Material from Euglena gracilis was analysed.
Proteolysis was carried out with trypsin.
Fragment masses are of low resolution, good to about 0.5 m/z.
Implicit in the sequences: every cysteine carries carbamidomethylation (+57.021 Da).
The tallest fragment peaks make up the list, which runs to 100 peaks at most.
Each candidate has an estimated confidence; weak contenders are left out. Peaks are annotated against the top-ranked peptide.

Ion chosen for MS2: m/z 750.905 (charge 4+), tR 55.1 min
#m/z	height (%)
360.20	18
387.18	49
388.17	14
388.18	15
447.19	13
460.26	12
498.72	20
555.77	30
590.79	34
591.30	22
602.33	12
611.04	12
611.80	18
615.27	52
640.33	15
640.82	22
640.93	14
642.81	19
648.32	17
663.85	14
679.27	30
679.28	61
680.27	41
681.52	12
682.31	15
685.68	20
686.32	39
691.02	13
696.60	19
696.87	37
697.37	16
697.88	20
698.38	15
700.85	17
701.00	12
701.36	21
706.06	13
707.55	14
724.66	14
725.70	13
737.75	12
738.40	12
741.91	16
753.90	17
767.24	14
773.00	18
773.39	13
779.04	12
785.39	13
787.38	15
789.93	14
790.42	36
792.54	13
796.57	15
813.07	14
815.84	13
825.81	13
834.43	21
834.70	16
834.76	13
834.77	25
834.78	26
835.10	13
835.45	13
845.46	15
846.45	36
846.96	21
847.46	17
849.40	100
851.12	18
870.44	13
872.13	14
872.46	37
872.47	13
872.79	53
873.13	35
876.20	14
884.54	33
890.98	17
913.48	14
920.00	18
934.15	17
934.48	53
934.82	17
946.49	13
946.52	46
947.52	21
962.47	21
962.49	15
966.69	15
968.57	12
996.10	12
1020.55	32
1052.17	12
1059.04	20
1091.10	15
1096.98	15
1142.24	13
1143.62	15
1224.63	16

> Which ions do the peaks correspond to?
679.28 (y5), 849.40 (y7 +VA), 962.47 (y8 +I), 696.87 (y12²⁺), 845.46 (y15²⁺ +LAI), 934.48 (y24³⁺), 387.18 (b3 +SLW), 946.52 (b17²⁺), 1020.55 (b18²⁺ +F), 872.46 (y23³⁺ or a8), 388.17 (b3 13C)

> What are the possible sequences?
* SLWLTDIAHHHLAIAVLFIVAGHM(ox)YR [high, 99%]

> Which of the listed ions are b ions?
b3, b17 and b18.

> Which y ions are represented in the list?
y5, y7, y8, y12, y15 and y24.

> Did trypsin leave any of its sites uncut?
No missed sites.